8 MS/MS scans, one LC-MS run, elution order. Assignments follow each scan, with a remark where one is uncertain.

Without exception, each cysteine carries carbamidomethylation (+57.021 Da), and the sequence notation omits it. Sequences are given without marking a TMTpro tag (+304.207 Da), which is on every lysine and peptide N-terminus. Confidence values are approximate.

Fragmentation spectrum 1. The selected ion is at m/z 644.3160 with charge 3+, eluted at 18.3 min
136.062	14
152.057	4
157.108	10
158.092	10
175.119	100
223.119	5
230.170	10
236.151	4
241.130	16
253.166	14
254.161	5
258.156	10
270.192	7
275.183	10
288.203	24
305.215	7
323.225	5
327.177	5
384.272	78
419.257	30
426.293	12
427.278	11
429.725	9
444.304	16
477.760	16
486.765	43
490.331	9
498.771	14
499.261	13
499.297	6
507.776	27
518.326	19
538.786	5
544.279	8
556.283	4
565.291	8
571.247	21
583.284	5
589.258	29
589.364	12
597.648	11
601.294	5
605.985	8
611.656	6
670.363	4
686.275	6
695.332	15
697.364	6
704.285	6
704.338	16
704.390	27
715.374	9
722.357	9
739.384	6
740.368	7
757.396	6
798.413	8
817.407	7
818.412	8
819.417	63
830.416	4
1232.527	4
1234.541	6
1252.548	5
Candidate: NVADDTRS[Phospho]EDLRR
Assignment confidence: fairly high, 95%
Mods: phosphorylation on S8 | Chemical formula: C68[13C]7H129N24[15N]2O31P | Explained intensity: 46% | Bond coverage: 8 of 12
Peak assignments:
136.062	14	n/a
152.057	4	n/a
157.108	10	y1-H2O
158.092	10	y1-NH3
175.119	100	y1
223.119	5	n/a
230.170	10	n/a
236.151	4	n/a
241.130	16	n/a
253.166	14	n/a
254.161	5	n/a
258.156	10	int(TR)
270.192	7	int(LR)
275.183	10	n/a
288.203	24	n/a
305.215	7	tag ion
323.225	5	n/a
327.177	5	n/a
384.272	78	n/a
419.257	30	b1
426.293	12	y3-H2O
427.278	11	y3-NH3
429.725	9	n/a
444.304	16	y3
477.760	16	n/a
486.765	43	n/a
490.331	9	a2
498.771	14	n/a
499.261	13	n/a
499.297	6	n/a
507.776	27	y8-H3PO4²⁺
518.326	19	b2
538.786	5	b7²⁺
544.279	8	n/a
556.283	4	n/a
565.291	8	y9-H3PO4²⁺
571.247	21	n/a
583.284	5	n/a
589.258	29	n/a
589.364	12	b3
597.648	11	n/a
601.294	5	n/a
605.985	8	n/a
611.656	6	precursor-H3PO4³⁺
670.363	4	y5-H2O
686.275	6	n/a
695.332	15	b10-H3PO4²⁺
697.364	6	n/a
704.285	6	n/a
704.338	16	n/a
704.390	27	b4
715.374	9	n/a
722.357	9	n/a
739.384	6	n/a
740.368	7	n/a
757.396	6	y6-H3PO4
798.413	8	n/a
817.407	7	n/a
818.412	8	n/a
819.417	63	b5
830.416	4	n/a
1232.527	4	n/a
1234.541	6	n/a
1252.548	5	n/a

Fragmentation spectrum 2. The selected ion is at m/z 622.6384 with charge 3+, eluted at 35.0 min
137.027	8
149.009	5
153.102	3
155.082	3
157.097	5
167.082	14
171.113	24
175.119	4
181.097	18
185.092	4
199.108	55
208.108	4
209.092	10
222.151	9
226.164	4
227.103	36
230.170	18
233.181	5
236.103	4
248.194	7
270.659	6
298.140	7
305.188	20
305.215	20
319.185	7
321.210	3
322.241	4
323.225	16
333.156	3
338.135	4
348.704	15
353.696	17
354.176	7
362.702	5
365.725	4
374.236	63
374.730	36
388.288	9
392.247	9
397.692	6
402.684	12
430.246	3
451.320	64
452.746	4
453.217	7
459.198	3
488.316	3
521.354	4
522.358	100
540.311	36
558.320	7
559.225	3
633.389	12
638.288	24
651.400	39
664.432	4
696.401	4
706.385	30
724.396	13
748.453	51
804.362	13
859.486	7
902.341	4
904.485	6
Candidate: SPS[Phospho]PS[Phospho]PTPEAK
Assignment confidence: low, 40%
Lower-ranked matches: S[Phospho]PSPS[Phospho]PTPEAK - very low, 30%; S[Phospho]PS[Phospho]PSPTPEAK - very low, 20%
The peaks do not settle the modification site.
Species: Mus musculus
Peak assignments, assuming the first:
137.027	8	n/a
149.009	5	n/a
153.102	3	n/a
155.082	3	n/a
157.097	5	n/a
167.082	14	n/a
171.113	24	n/a
175.119	4	n/a
181.097	18	n/a
185.092	4	n/a
199.108	55	n/a
208.108	4	n/a
209.092	10	n/a
222.151	9	n/a
226.164	4	y1²⁺
227.103	36	n/a
230.170	18	n/a
233.181	5	n/a
236.103	4	n/a
248.194	7	n/a
270.659	6	n/a
298.140	7	int(PEA)
305.188	20	n/a
305.215	20	tag ion
319.185	7	n/a
321.210	3	n/a
322.241	4	n/a
323.225	16	n/a
333.156	3	n/a
338.135	4	n/a
348.704	15	n/a
353.696	17	n/a
354.176	7	n/a
362.702	5	n/a
365.725	4	y4-H2O²⁺
374.236	63	n/a
374.730	36	y4²⁺
388.288	9	n/a
392.247	9	b1
397.692	6	n/a
402.684	12	n/a
430.246	3	n/a
451.320	64	y1
452.746	4	n/a
453.217	7	n/a
459.198	3	n/a
488.316	3	n/a
521.354	4	n/a
522.358	100	y2
540.311	36	n/a
558.320	7	b3-H3PO4
559.225	3	n/a
633.389	12	y3-H2O
638.288	24	b3-H2O
651.400	39	y3
664.432	4	n/a
696.401	4	n/a
706.385	30	n/a
724.396	13	n/a
748.453	51	y4
804.362	13	n/a
859.486	7	n/a
902.341	4	b5-H2O
904.485	6	n/a

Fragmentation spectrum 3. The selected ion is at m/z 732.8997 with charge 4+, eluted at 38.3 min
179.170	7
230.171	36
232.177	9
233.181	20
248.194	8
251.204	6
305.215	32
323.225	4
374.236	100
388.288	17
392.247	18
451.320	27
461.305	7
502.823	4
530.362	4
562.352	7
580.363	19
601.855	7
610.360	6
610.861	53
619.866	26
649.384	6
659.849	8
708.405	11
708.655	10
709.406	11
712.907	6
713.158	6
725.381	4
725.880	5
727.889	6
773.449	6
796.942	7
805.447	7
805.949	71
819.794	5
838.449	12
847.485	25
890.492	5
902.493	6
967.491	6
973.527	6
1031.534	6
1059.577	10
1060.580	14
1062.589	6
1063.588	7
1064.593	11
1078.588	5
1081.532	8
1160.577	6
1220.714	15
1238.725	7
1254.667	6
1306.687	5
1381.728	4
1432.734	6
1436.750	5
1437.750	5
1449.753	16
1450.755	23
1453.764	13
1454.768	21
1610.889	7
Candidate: S[Phospho]PTKTDPKNEEEEK
Assignment confidence: medium, 65%
Lower-ranked matches: SPT[Phospho]KTDPKNEEEEK - very low, 30%
The peaks do not settle the modification site.
Peak assignments, assuming the first:
179.170	7	n/a
230.171	36	n/a
232.177	9	n/a
233.181	20	n/a
248.194	8	n/a
251.204	6	n/a
305.215	32	tag ion
323.225	4	n/a
374.236	100	n/a
388.288	17	n/a
392.247	18	n/a
451.320	27	y1
461.305	7	n/a
502.823	4	b4-H3PO4²⁺
530.362	4	n/a
562.352	7	y2-H2O
580.363	19	y2
601.855	7	n/a
610.360	6	n/a
610.861	53	b6-H3PO4²⁺
619.866	26	n/a
649.384	6	int(KTD)
659.849	8	b6²⁺
708.405	11	precursor-H3PO4⁴⁺
708.655	10	precursor-H3PO4⁴⁺ iso1
709.406	11	y3
712.907	6	n/a
713.158	6	n/a
725.381	4	n/a
725.880	5	n/a
727.889	6	n/a
773.449	6	int(PKNE)
796.942	7	y8-H2O²⁺
805.447	7	n/a
805.949	71	y8²⁺
819.794	5	y13³⁺
838.449	12	y4
847.485	25	int(PTKTD)
890.492	5	n/a
902.493	6	int(PKNEE)
967.491	6	y5
973.527	6	n/a
1031.534	6	int(PKNEEE)
1059.577	10	n/a
1060.580	14	n/a
1062.589	6	n/a
1063.588	7	n/a
1064.593	11	n/a
1078.588	5	n/a
1081.532	8	y6
1160.577	6	n/a
1220.714	15	b6-H3PO4
1238.725	7	n/a
1254.667	6	n/a
1306.687	5	n/a
1381.728	4	n/a
1432.734	6	n/a
1436.750	5	n/a
1437.750	5	n/a
1449.753	16	n/a
1450.755	23	n/a
1453.764	13	n/a
1454.768	21	n/a
1610.889	7	y8

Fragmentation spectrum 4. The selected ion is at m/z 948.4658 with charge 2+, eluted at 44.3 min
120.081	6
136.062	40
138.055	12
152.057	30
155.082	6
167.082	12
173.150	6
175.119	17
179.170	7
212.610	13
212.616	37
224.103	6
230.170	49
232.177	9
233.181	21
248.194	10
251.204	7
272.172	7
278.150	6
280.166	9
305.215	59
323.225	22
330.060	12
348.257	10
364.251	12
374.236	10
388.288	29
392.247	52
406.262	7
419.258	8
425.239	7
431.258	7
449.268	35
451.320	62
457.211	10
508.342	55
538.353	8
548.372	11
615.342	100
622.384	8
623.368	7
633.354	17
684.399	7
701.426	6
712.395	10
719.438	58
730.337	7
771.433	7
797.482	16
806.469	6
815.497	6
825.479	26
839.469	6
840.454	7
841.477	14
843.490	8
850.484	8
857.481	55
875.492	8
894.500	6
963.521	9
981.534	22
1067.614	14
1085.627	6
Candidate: SGPS[Phospho]PLS[Phospho]SPNGK
Assignment confidence: medium, 65%
Lower-ranked matches: SGPS[Phospho]PLSS[Phospho]PNGK - very low, 30%
The peaks do not settle the modification site.
Species: Mus musculus
Peak assignments, assuming the first:
120.081	6	n/a
136.062	40	n/a
138.055	12	n/a
152.057	30	n/a
155.082	6	n/a
167.082	12	n/a
173.150	6	n/a
175.119	17	n/a
179.170	7	n/a
212.610	13	n/a
212.616	37	n/a
224.103	6	n/a
230.170	49	n/a
232.177	9	n/a
233.181	21	n/a
248.194	10	n/a
251.204	7	n/a
272.172	7	n/a
278.150	6	n/a
280.166	9	n/a
305.215	59	tag ion
323.225	22	n/a
330.060	12	n/a
348.257	10	n/a
364.251	12	a1
374.236	10	n/a
388.288	29	n/a
392.247	52	b1
406.262	7	n/a
419.258	8	n/a
425.239	7	n/a
431.258	7	b2-H2O
449.268	35	b2
451.320	62	y1
457.211	10	n/a
508.342	55	y2
538.353	8	n/a
548.372	11	n/a
615.342	100	b4-H3PO4
622.384	8	y3
623.368	7	n/a
633.354	17	n/a
684.399	7	n/a
701.426	6	y4-H2O
712.395	10	b5-H3PO4
719.438	58	y4
730.337	7	n/a
771.433	7	n/a
797.482	16	n/a
806.469	6	y5
815.497	6	n/a
825.479	26	b6-H3PO4
839.469	6	n/a
840.454	7	n/a
841.477	14	n/a
843.490	8	n/a
850.484	8	n/a
857.481	55	n/a
875.492	8	y6-H3PO4
894.500	6	n/a
963.521	9	n/a
981.534	22	n/a
1067.614	14	n/a
1085.627	6	y8-H3PO4

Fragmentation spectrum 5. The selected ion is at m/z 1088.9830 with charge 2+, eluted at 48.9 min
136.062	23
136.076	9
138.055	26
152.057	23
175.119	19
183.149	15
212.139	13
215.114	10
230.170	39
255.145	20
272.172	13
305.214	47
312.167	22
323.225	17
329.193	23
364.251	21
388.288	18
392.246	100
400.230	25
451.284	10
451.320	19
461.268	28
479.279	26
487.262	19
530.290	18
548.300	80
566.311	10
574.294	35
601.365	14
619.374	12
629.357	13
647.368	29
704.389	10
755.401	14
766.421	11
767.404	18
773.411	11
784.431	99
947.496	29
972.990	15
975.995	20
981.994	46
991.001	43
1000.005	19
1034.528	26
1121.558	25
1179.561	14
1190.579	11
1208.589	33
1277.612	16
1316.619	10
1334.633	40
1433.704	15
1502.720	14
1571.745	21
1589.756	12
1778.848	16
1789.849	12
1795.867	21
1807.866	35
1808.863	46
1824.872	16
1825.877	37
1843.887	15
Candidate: SSS[Phospho]VGS[Phospho]SSSYPISSAGPR
Assignment confidence: medium, 80%
Lower-ranked matches: SSS[Phospho]VGSS[Phospho]SSYPISSAGPR - very low, 15%
The peaks do not settle the modification site.
Species: Mus musculus
Peak assignments, assuming the first:
136.062	23	n/a
136.076	9	Imm-Y
138.055	26	n/a
152.057	23	n/a
175.119	19	y1
183.149	15	n/a
212.139	13	n/a
215.114	10	n/a
230.170	39	n/a
255.145	20	y2-NH3
272.172	13	y2
305.214	47	tag ion
312.167	22	y3-NH3
323.225	17	n/a
329.193	23	y3
364.251	21	a1
388.288	18	n/a
392.246	100	b1
400.230	25	y4
451.284	10	a2
451.320	19	n/a
461.268	28	b2-H2O
479.279	26	b2
487.262	19	y5
530.290	18	n/a
548.300	80	b3-H3PO4
566.311	10	n/a
574.294	35	y6
601.365	14	n/a
619.374	12	n/a
629.357	13	n/a
647.368	29	b4-H3PO4
704.389	10	b5-H3PO4
755.401	14	n/a
766.421	11	y8-H2O
767.404	18	y8-NH3
773.411	11	n/a
784.431	99	y8
947.496	29	y9
972.990	15	n/a
975.995	20	n/a
981.994	46	n/a
991.001	43	n/a
1000.005	19	n/a
1034.528	26	y10
1121.558	25	y11
1179.561	14	n/a
1190.579	11	y12-H2O
1208.589	33	y12
1277.612	16	y13-H3PO4
1316.619	10	n/a
1334.633	40	y14-H3PO4
1433.704	15	y15-H3PO4
1502.720	14	n/a
1571.745	21	n/a
1589.756	12	n/a
1778.848	16	n/a
1789.849	12	n/a
1795.867	21	n/a
1807.866	35	n/a
1808.863	46	n/a
1824.872	16	n/a
1825.877	37	n/a
1843.887	15	n/a

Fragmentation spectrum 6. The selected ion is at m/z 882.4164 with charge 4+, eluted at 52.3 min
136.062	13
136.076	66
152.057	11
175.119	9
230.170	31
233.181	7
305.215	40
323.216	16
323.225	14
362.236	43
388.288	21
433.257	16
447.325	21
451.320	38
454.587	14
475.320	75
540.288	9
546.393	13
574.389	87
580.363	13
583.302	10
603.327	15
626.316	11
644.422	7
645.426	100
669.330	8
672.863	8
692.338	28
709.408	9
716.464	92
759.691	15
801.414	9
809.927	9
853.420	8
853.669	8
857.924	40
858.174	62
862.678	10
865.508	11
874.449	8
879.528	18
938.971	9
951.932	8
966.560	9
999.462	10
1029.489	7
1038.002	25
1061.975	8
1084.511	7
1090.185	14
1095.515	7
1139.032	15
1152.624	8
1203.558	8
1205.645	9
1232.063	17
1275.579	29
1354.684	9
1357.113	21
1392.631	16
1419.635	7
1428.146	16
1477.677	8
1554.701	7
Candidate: GLVAAYSGESDS[Phospho]EEEQERGGPEREEK
Assignment confidence: high, 99%
Mods: phosphorylation on S12 | Chemical formula: C131[13C]14H231N36[15N]4O59P | Explained intensity: 80% | Bond coverage: 19 of 25 | Species: Mus musculus
Peak assignments:
136.062	13	n/a
136.076	66	Imm-Y
152.057	11	n/a
175.119	9	n/a
230.170	31	n/a
233.181	7	n/a
305.215	40	tag ion
323.216	16	n/a
323.225	14	n/a
362.236	43	b1
388.288	21	n/a
433.257	16	y4²⁺
447.325	21	a2
451.320	38	y1
454.587	14	y9³⁺
475.320	75	b2
540.288	9	y11³⁺
546.393	13	a3
574.389	87	b3
580.363	13	y2
583.302	10	y12³⁺
603.327	15	y8²⁺
626.316	11	y13³⁺
644.422	7	n/a
645.426	100	b4
669.330	8	y14³⁺
672.863	8	y9-NH3²⁺
692.338	28	n/a
709.408	9	y3
716.464	92	b5
759.691	15	n/a
801.414	9	y11-NH3²⁺
809.927	9	y11²⁺
853.420	8	n/a
853.669	8	n/a
857.924	40	precursor-H3PO4⁴⁺
858.174	62	precursor-H3PO4⁴⁺ iso1
862.678	10	n/a
865.508	11	y4
874.449	8	y12²⁺
879.528	18	b6
938.971	9	y13²⁺
951.932	8	n/a
966.560	9	b7
999.462	10	n/a
1029.489	7	n/a
1038.002	25	y15-H3PO4²⁺
1061.975	8	n/a
1084.511	7	n/a
1090.185	14	n/a
1095.515	7	y16-H3PO4²⁺
1139.032	15	y17-H3PO4²⁺
1152.624	8	b9
1203.558	8	y18-H3PO4²⁺
1205.645	9	y8
1232.063	17	y19-H3PO4²⁺
1275.579	29	y20-H3PO4²⁺
1354.684	9	b11
1357.113	21	y21-H3PO4²⁺
1392.631	16	y22-H3PO4²⁺
1419.635	7	n/a
1428.146	16	y23-H3PO4²⁺
1477.677	8	y24-H3PO4²⁺
1554.701	7	n/a

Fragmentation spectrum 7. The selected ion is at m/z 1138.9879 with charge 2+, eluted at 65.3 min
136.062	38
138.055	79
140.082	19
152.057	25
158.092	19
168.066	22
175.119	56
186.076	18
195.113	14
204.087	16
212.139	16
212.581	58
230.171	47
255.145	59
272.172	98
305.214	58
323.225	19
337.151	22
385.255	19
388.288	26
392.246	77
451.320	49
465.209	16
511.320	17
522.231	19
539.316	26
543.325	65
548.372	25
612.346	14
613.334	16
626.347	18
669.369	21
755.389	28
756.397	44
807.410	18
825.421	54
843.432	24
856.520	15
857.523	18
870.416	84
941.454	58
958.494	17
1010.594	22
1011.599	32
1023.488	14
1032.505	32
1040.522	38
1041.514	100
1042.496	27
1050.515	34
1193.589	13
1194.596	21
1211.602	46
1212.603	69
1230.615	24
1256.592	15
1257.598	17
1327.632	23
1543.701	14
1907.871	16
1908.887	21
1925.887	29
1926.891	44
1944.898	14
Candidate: SFSEDAVTDS[Phospho]SGS[Phospho]GTLPR
Assignment confidence: low, 45%
Lower-ranked matches: SFSEDAVT[Phospho]DSSGS[Phospho]GTLPR - low, 40%; SFSEDAVTDSS[Phospho]GS[Phospho]GTLPR - very low, 5%
The peaks do not settle the modification site.
Species: Mus musculus
Peak assignments, assuming the first:
136.062	38	n/a
138.055	79	n/a
140.082	19	n/a
152.057	25	n/a
158.092	19	y1-NH3
168.066	22	n/a
175.119	56	y1
186.076	18	n/a
195.113	14	n/a
204.087	16	n/a
212.139	16	n/a
212.581	58	n/a
230.171	47	n/a
255.145	59	y2-NH3
272.172	98	y2
305.214	58	tag ion
323.225	19	n/a
337.151	22	n/a
385.255	19	y3
388.288	26	n/a
392.246	77	b1
451.320	49	n/a
465.209	16	n/a
511.320	17	a2
522.231	19	n/a
539.316	26	b2
543.325	65	y5
548.372	25	n/a
612.346	14	y6-H3PO4
613.334	16	n/a
626.347	18	b3
669.369	21	y7-H3PO4
755.389	28	b4
756.397	44	y8-H3PO4
807.410	18	n/a
825.421	54	n/a
843.432	24	n/a
856.520	15	n/a
857.523	18	n/a
870.416	84	b5
941.454	58	b6
958.494	17	n/a
1010.594	22	n/a
1011.599	32	n/a
1023.488	14	n/a
1032.505	32	n/a
1040.522	38	b7
1041.514	100	n/a
1042.496	27	n/a
1050.515	34	n/a
1193.589	13	n/a
1194.596	21	n/a
1211.602	46	n/a
1212.603	69	n/a
1230.615	24	n/a
1256.592	15	b9
1257.598	17	b9 iso1
1327.632	23	n/a
1543.701	14	n/a
1907.871	16	n/a
1908.887	21	n/a
1925.887	29	n/a
1926.891	44	n/a
1944.898	14	n/a

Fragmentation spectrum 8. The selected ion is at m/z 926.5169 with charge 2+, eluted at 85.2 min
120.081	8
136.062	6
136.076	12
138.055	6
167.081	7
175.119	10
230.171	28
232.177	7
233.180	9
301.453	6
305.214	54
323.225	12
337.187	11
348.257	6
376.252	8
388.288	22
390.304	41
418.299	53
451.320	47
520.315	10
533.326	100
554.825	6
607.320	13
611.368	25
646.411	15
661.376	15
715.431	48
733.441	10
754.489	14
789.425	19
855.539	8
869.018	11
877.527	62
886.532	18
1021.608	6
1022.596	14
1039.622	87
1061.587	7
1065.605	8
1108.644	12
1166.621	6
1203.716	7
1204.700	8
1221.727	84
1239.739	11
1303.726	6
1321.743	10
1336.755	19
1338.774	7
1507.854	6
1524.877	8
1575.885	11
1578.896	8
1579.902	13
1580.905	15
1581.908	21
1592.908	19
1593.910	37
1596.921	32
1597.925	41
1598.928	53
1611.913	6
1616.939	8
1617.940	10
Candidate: IDIS[Phospho]PSTFRK
Assignment confidence: high, 99%
Mods: phosphorylation on S4 | Chemical formula: C68[13C]14H137N16[15N]4O25P | Explained intensity: 55% | Bond coverage: 7 of 9 | Species: Mus musculus
Peak assignments:
120.081	8	Imm-F
136.062	6	n/a
136.076	12	n/a
138.055	6	n/a
167.081	7	n/a
175.119	10	n/a
230.171	28	n/a
232.177	7	n/a
233.180	9	n/a
301.453	6	n/a
305.214	54	tag ion
323.225	12	n/a
337.187	11	n/a
348.257	6	n/a
376.252	8	n/a
388.288	22	n/a
390.304	41	a1
418.299	53	b1
451.320	47	y1
520.315	10	y6²⁺
533.326	100	b2
554.825	6	y7-H3PO4²⁺
607.320	13	n/a
611.368	25	y8-H3PO4²⁺
646.411	15	b3
661.376	15	n/a
715.431	48	b4-H3PO4
733.441	10	n/a
754.489	14	y3
789.425	19	n/a
855.539	8	y4
869.018	11	n/a
877.527	62	precursor-H3PO4²⁺
886.532	18	n/a
1021.608	6	y6-H2O
1022.596	14	y6-NH3
1039.622	87	y6
1061.587	7	n/a
1065.605	8	n/a
1108.644	12	y7-H3PO4
1166.621	6	n/a
1203.716	7	n/a
1204.700	8	n/a
1221.727	84	y8-H3PO4
1239.739	11	n/a
1303.726	6	b9-H3PO4
1321.743	10	n/a
1336.755	19	y9-H3PO4
1338.774	7	n/a
1507.854	6	n/a
1524.877	8	n/a
1575.885	11	n/a
1578.896	8	n/a
1579.902	13	n/a
1580.905	15	n/a
1581.908	21	n/a
1592.908	19	n/a
1593.910	37	n/a
1596.921	32	n/a
1597.925	41	n/a
1598.928	53	n/a
1611.913	6	n/a
1616.939	8	n/a
1617.940	10	n/a

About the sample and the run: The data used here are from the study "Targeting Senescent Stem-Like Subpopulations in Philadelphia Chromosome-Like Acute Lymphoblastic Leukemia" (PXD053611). The specimen is from Mus musculus. Experimental condition: run type: fraction series; material: leukemia cells from xenograft; health: CRLF2-rearranged Ph-like B-cell acute lymphoblastic leukemia; treatment: ruxolitinib in vivo; extract: TiO2 phosphopeptide enrichment; mixed channels: ruxolitinib 0, 3, 7, 28, 56 days in two xenograft models; fraction: 11. Protein cleavage by trypsin. Measured on Q Exactive HF (HCD).